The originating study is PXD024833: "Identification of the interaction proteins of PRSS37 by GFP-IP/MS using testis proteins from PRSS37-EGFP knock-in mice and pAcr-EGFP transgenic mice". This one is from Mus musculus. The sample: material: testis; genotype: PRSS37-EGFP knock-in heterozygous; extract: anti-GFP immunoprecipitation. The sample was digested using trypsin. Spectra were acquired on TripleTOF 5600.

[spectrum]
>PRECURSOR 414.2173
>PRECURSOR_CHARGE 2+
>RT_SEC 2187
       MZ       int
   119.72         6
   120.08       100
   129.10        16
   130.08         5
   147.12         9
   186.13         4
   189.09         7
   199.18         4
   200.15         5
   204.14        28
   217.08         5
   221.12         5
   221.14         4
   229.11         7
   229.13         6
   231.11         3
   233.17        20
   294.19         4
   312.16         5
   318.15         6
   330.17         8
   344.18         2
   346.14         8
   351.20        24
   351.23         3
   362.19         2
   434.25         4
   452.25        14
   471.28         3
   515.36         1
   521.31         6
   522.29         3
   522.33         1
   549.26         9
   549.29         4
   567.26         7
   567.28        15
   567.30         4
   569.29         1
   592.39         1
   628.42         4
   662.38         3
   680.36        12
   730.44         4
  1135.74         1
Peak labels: 147.12 (y1) | 204.14 (y2) | 351.20 (y3) | 452.25 (y4) | 567.28 (y5) | 680.36 (y6) | 129.10 (y1-H2O) | 434.25 (y4-H2O) | 549.26 (y5-H2O) | 233.17 (a2) | 120.08 (F immonium)
Hits:
#1 FLDTFGK	very strong, 99%
Precursor mass error: -3.0 ppm
Share of listed intensity explained: 64%
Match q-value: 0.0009
Protein match: Intraflagellar transport protein 80 homolog (Ift80, Q8K057)
Protein positions: 722-728
Measured neutral mass: 826.420 Da